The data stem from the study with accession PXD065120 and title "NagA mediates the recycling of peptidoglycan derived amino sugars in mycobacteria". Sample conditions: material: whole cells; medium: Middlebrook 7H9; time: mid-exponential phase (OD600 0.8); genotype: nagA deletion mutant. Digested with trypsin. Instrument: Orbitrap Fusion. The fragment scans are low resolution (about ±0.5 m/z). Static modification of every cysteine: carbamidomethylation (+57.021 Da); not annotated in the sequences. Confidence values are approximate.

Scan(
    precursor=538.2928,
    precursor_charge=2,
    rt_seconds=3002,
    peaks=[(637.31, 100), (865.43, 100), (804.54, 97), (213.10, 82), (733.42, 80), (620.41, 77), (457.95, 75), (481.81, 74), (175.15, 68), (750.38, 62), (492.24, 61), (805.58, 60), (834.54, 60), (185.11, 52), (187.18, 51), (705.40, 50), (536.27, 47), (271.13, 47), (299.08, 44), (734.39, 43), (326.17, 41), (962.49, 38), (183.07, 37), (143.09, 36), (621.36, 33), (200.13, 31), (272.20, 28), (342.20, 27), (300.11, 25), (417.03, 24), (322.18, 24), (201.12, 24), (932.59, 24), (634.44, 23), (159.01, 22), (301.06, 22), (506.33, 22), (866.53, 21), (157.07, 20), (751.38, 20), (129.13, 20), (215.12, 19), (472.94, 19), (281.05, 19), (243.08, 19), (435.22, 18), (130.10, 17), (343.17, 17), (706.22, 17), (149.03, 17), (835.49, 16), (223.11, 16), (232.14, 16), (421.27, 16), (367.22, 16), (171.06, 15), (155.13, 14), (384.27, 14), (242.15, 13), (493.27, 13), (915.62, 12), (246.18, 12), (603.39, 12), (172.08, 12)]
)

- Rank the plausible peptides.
  IPDITTYPR
Estimated probability: 99%

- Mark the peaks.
  637.31: y5, 865.43: y7, 804.54: b7, 481.81: y8^2, 175.15: y1, 750.38: y6, 805.58: b7 isotope, 536.27: y4, 326.17: b3, 962.49: y8, 183.07: a2, 272.20: y2, 866.53: y7 isotope, 157.07: y1-H2O, 751.38: y6 isotope, 435.22: y3, 421.27: b4-H2O